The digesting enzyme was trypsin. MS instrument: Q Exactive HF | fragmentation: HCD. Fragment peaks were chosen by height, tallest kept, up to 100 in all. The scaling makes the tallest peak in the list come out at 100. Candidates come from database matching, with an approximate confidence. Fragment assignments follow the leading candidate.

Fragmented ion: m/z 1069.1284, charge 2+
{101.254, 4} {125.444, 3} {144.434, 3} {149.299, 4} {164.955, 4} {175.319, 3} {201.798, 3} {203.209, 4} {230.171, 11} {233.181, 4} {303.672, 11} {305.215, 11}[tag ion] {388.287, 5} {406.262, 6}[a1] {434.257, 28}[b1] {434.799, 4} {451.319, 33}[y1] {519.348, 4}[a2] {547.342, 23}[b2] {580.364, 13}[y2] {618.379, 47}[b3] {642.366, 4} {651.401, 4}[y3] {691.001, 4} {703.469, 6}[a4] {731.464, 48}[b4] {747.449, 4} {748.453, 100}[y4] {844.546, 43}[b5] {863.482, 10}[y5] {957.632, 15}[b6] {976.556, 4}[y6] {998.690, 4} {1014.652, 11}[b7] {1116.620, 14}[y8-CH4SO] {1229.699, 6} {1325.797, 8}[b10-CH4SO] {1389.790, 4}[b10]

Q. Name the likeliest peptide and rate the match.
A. [TMTpro]-ELAILLGM[Oxidation]LDPAEK[TMTpro]
Reliability: confident

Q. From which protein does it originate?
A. Peroxiredoxin-6 (PRDX6, P30041), residues 109 to 122.

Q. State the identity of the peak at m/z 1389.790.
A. The m/z 1389.790 peak is b10, meaning the first 10 residues (ELAILLGMLD), charge 1+.